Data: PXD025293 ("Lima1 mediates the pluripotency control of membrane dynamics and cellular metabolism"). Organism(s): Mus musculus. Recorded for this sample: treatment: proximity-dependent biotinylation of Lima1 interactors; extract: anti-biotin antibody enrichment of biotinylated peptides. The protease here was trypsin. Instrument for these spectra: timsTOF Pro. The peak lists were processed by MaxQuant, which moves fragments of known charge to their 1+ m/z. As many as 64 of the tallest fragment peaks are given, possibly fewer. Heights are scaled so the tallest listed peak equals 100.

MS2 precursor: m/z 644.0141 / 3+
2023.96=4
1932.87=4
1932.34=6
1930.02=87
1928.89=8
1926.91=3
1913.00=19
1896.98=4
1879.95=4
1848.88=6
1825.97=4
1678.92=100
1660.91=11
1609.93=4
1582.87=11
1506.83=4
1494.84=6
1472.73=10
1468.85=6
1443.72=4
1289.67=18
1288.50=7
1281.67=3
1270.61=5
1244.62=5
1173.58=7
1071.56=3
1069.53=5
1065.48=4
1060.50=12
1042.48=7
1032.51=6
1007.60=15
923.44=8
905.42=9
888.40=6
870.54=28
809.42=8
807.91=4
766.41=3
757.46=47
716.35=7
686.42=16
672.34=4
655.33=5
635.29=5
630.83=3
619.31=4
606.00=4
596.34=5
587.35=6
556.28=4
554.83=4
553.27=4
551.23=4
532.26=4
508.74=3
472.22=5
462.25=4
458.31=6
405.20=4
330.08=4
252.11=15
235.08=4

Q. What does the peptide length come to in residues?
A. 17 residues in total.

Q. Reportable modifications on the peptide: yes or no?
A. No, none.

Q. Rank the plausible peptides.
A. NHPSWTVTHLAVELGIR, high

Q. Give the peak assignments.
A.
ion	m/z
b2-NH3+	235.08
b2+	252.11
y4+	458.31
internal PSWT	472.22
y10++	554.83
y5+	587.35
y16+++	606.00
b12++	672.34
y6+	686.42
y7+	757.46
y8+	870.54
b8-H2O+	905.42
b8+	923.44
y9+	1007.60
a9+	1032.51
b9-H2O+	1042.48
b9+	1060.50
b10+	1173.58
b11+	1244.62
b13+	1472.73
y13+	1494.84
y15-H2O+	1660.91
y15+	1678.92
prec+	1930.02